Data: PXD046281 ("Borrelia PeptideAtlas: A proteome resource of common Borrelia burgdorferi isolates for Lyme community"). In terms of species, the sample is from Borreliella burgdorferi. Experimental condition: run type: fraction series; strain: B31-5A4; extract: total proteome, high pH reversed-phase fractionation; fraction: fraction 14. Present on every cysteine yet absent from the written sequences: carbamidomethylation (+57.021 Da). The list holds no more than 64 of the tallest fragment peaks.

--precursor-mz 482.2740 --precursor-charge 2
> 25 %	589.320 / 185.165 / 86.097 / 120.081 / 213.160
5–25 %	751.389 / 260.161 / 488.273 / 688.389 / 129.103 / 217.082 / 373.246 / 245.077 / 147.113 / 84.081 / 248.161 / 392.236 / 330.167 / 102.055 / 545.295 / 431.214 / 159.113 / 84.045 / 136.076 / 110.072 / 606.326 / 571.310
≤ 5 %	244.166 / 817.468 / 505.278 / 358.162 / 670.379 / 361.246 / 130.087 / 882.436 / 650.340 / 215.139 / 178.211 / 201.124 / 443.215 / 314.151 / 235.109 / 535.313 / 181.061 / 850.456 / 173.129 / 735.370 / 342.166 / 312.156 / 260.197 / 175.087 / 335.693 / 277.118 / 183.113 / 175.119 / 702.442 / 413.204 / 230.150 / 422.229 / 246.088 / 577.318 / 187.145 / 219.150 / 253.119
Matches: {"M(ox)KVNKSLQ": "90%"}
Formula: C40H74N12O13S | Calculated monoisotopic mass: 962.5219 Da | Matched intensity: 38% | Residues whose order the peaks leave open: M1-K2, N4-S6
Fragment matches: Q-NH3 immonium at 84.045, K-NH3 immonium at 84.081, L/I immonium at 86.097, y2 at 260.161, y3-NH3 at 330.167, y6-H2O^2 at 335.693, y5-H2O at 571.310, y5 at 589.320, y6-H2O at 670.379, y6 at 688.389, b7 at 817.468